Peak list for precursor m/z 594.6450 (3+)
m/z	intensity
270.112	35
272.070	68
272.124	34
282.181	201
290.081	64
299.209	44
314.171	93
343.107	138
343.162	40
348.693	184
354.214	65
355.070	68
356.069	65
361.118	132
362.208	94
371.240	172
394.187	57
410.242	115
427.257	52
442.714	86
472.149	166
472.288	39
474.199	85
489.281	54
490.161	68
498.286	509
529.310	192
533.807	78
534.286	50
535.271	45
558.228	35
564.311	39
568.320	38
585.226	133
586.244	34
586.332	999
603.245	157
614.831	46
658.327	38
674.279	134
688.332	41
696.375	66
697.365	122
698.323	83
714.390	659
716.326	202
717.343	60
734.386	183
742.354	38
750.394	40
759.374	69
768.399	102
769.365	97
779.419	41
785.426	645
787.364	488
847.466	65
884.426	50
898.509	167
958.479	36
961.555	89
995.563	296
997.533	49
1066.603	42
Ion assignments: 371.240 = y3, 472.288 = y4, 529.310 = y5, 586.332 = y6, 714.390 = y7, 785.426 = y8, 898.509 = y9, 995.563 = y10, 498.286 = y10++, 1066.603 = y11, 533.807 = y11++, 290.081 = b2, 361.118 = b3, 490.161 = b4, 603.245 = b5, 716.326 = b6, 787.364 = b7, 884.426 = b8, 354.214 = y3-NH3, 568.320 = y6-H2O, 696.375 = y7-H2O, 697.365 = y7-NH3, 348.693 = y7-H2O++, 768.399 = y8-NH3, 489.281 = y10-H2O++, 272.070 = b2-H2O, 343.107 = b3-H2O, 472.149 = b4-H2O, 698.323 = b6-H2O, 688.332 = a6, 759.374 = a7, 282.181 = int(LAP), 314.171 = int(AEL), 410.242 = int(PLAQ), 427.257 = int(AELL), 474.199 = int(C[Carbamidomethyl]AEL)
Best hit: EC[Carbamidomethyl]AELLAPLAQGGTPVR
Assignment confidence: 0.99
Runners-up: none
Mods: carbamidomethylation on C2
Molecular formula: C76H128N22O25S
Precursor error: -0.6 ppm
Organism: Myxococcus xanthus
Precursor neutral mass: 1780.913 Da

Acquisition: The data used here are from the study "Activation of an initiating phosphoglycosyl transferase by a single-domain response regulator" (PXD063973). The sample was sourced from Myxococcus xanthus DK 1622. Proteolytic enzyme: trypsin. Data were collected with HCD fragmentation on Orbitrap Exploris 480.